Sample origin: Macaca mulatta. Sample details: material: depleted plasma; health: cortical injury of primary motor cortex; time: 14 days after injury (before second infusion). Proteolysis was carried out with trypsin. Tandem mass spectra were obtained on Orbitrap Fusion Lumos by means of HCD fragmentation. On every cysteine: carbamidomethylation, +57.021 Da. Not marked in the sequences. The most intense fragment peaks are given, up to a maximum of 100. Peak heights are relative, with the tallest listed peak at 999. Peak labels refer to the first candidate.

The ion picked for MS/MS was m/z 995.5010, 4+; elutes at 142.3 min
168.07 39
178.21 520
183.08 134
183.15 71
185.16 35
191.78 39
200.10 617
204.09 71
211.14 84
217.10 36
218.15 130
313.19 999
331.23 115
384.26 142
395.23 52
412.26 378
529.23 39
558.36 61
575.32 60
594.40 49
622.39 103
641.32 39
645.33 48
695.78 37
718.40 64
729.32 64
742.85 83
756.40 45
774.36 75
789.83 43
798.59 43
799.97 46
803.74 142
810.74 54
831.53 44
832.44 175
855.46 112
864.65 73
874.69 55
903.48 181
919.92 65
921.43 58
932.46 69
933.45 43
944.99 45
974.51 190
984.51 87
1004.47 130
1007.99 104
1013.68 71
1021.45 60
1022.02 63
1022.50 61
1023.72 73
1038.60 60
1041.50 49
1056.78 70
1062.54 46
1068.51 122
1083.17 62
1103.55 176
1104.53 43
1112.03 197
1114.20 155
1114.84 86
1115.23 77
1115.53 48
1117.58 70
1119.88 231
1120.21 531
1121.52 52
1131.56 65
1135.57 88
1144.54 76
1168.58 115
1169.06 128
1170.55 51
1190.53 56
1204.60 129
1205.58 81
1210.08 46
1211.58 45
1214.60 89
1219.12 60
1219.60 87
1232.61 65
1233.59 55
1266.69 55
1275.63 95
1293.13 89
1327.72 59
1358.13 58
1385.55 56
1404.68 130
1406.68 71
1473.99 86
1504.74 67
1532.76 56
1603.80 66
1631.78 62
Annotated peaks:
  218.15 y_2 +AK
  331.23 y_3 +L
  558.36 y_5 +NL
  718.40 y_6 +C
  832.44 y_7 +N
  903.48 y_8 +A
  974.51 y_9 +A
  1103.55 y_10 +E
  1204.60 y_11 +T
  1275.63 y_12 +A
  1404.68 y_13 +E
  1532.76 y_14 +K
  1603.80 y_15 +A
  1068.51 y_20(2+)
  1112.03 y_21(2+) +S
  1168.58 y_22(2+) +I
  1406.68 y_26(2+)
  1119.88 y_31(3+)
  200.10 b_2 +AQ
  313.19 b_3 +L
  412.26 b_4 +V
  622.39 b_6 +PL
  1210.08 y_23-H2O(2+)
  183.08 b_2-NH3
  395.23 b_4-NH3
  384.26 a_4
  183.15 int. PL-CO
  211.14 int. PL
  645.33 int. PPSTYV
  1120.21 y_31(3+) 13C
Proposed peptides:
* AQLVPLPPSTYVEFTISGTDCVAKEATEAANCNLLAK - almost certain, 99%
PTMs: only the fixed ones
Chemical formula: C174H280N44O58S2
Monoisotopic mass: 3977.9755 Da
Precursor error: -0.1 ppm
Intensity explained: 52%
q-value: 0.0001